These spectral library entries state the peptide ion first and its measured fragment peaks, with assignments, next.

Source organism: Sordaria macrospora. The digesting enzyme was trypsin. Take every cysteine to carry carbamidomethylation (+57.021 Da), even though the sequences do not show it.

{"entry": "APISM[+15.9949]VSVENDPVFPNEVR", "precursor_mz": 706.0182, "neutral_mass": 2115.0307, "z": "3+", "peakList": [[169.097, 3, "b_2"], [169.133, 20, "int(PV-CO)"], [175.118, 7, "y_1"], [197.129, 12, "int(PV)"], [226.082, 2], [230.077, 6, "int(ND)"], [233.164, 3], [251.103, 9], [274.187, 11, "y_2"], [279.097, 7], [301.790, 3], [324.083, 2], [516.252, 5, "b_5"], [517.267, 5, "y_4"], [544.276, 5, "int(PISM[+15.9949]V)"], [571.273, 2], [587.324, 3], [597.300, 4, "b_6-H2O"], [614.325, 100, "y_5"], [616.317, 5], [684.336, 8, "b_7-H2O"], [702.345, 6, "b_7"], [744.365, 2, "y_6-NH3"], [761.393, 97, "y_6"], [783.398, 6, "b_8-H2O"], [801.411, 5, "b_8"], [802.425, 3], [805.443, 7], [860.459, 15, "y_7"], [865.451, 5], [866.444, 8], [930.472, 4], [957.514, 66, "y_8"], [1033.553, 8], [1036.551, 3], [1095.529, 2, "b_11-CH4SO"], [1133.591, 3], [1141.506, 4, "b_11-H2O"], [1151.557, 8], [1159.526, 30, "b_11"]]}
Assignment confidence: 0.99

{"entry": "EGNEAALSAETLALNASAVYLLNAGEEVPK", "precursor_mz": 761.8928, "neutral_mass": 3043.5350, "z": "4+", "peakList": [[226.150, 9], [228.134, 9, "int(LN)"], [231.170, 17], [244.165, 82, "y_2"], [249.158, 16, "int(YL-CO)"], [277.155, 17, "int(YL)"], [283.103, 10, "b_3-H2O"], [299.170, 13, "int(ALN)"], [326.172, 42, "int(EVP)"], [343.234, 8, "y_3"], [412.145, 10, "b_4-H2O"], [425.238, 18], [462.234, 21], [483.181, 15, "b_5-H2O"], [501.193, 15, "b_5"], [554.219, 23, "b_6-H2O"], [556.339, 27], [572.229, 10, "b_6"], [658.341, 54, "y_6"], [668.289, 13, "b_7-NH3"], [685.312, 23, "b_7"], [729.376, 34, "y_7"], [772.346, 11, "b_8"], [826.387, 17, "y_8-NH3"], [843.419, 100, "y_8"], [956.504, 65, "y_9"], [959.484, 10], [961.504, 26], [972.432, 11, "b_10"], [1016.497, 30], [1055.442, 37], [1069.589, 42, "y_10"], [1073.462, 13, "b_11"], [1115.564, 42], [1168.530, 22, "b_12-H2O"], [1232.635, 59, "y_11"], [1331.706, 18, "y_12"], [1382.724, 9], [1514.793, 12], [1555.752, 10, "b_16"]]}
Assignment confidence: 0.99

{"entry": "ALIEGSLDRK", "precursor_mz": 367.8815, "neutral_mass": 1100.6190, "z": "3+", "peakList": [[84.045, 10, "imm. E-H2O"], [84.081, 13, "imm. K-NH3"], [86.097, 100, "imm. L/I"], [102.055, 5, "imm. E"], [110.071, 8], [120.081, 11], [129.102, 16, "y_1-H2O"], [130.086, 3, "y_1-NH3"], [136.075, 2], [147.113, 7, "y_1"], [157.133, 36, "a_2"], [186.124, 7], [189.086, 2], [195.077, 3], [197.564, 3], [199.180, 11], [215.139, 17, "int(IE-CO)"], [243.134, 6, "int(IE)"], [301.790, 2], [303.214, 10, "y_2"], [309.681, 5, "y_5 2+"], [314.877, 2], [366.220, 2], [373.181, 4], [388.220, 2], [393.707, 9, "y_7-H2O 2+"], [402.715, 2, "y_7 2+"], [418.241, 5, "y_3"], [503.330, 4], [529.264, 3], [531.328, 3, "y_4"], [547.285, 4], [618.357, 17, "y_5"], [657.353, 4], [658.325, 2], [675.377, 37, "y_6"], [704.935, 2], [731.442, 3], [786.403, 4, "y_7-H2O"], [804.419, 20, "y_7"]]}
Assignment confidence: 0.99

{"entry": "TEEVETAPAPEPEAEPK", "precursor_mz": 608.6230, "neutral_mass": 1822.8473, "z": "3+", "peakList": [[129.102, 3, "y_1-H2O"], [141.102, 13, "int(AP-CO)"], [169.097, 16, "int(AP)"], [199.108, 26, "int(PE-CO)"], [203.102, 12, "a_2"], [213.087, 6, "b_2-H2O"], [226.154, 5, "y_2-H2O"], [227.102, 41, "int(PE)"], [229.118, 5, "int(EV)"], [231.097, 17, "b_2"], [244.165, 26, "y_2"], [298.138, 8, "int(APE)"], [312.155, 5], [355.196, 4, "y_3-H2O"], [358.160, 5, "int(EEV)"], [360.139, 16, "b_3"], [395.191, 5, "int(PAPE)"], [423.186, 4], [427.181, 29, "int(EPEA)"], [441.196, 5, "b_4-H2O"], [444.245, 10, "y_4"], [448.723, 8, "y_8 2+"], [449.224, 10], [459.209, 8, "b_4"], [514.216, 8], [524.231, 5, "int(PEPEA)"], [613.281, 6], [643.254, 4], [653.275, 25, "int(PEPEAE)"], [670.340, 100, "y_6"], [689.296, 4, "b_6"], [724.326, 9], [725.313, 4], [742.327, 17, "b_7-H2O"], [760.337, 14, "b_7"], [799.379, 7, "y_7"], [878.430, 4, "y_8-H2O"], [896.437, 68, "y_8"], [967.464, 6, "y_9"], [1064.517, 16, "y_10"]]}
Assignment confidence: 0.99